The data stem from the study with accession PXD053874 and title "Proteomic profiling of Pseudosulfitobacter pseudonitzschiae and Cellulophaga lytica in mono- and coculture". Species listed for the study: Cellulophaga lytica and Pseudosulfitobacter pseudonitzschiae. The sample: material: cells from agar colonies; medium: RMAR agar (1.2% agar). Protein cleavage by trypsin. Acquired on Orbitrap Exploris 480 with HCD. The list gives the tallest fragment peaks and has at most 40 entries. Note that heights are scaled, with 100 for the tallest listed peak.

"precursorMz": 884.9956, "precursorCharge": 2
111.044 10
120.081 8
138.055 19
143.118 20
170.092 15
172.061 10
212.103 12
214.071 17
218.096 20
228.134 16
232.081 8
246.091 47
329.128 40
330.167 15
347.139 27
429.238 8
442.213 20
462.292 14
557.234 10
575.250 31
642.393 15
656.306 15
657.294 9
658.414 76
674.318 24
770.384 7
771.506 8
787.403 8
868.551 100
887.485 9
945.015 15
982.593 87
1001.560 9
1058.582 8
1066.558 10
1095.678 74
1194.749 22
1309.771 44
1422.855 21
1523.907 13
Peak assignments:
- int NP, 212.103
- a2, 218.096
- int IN, 228.134
- b2, 246.091
- b3-H2O, 329.128
- int TLD, 330.167
- b3, 347.139
- int TLDV, 429.238
- b4-H2O, 442.213
- y4, 462.292
- b5-H2O, 557.234
- b5, 575.250
- b6-H2O, 656.306
- b6-NH3, 657.294
- y6, 658.414
- b6, 674.318
- y7, 771.506
- b7, 787.403
- y8, 868.551
- y9, 982.593
- y10, 1095.678
- y11, 1194.749
- y12, 1309.771
- y13, 1422.855
- y14, 1523.907
Matches:
* NMTLDVINPLPVTTLK (99%)
Modified residues: none
Formula: C79H137N19O24S
Error: -2.2 ppm
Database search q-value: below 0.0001
Protein: Tetratricopeptide TPR_1 repeat-containing protein (Celly_1146, F0RFM6)
Location: 99-114
Species: Cellulophaga lytica
Precursor neutral mass: 1767.977 Da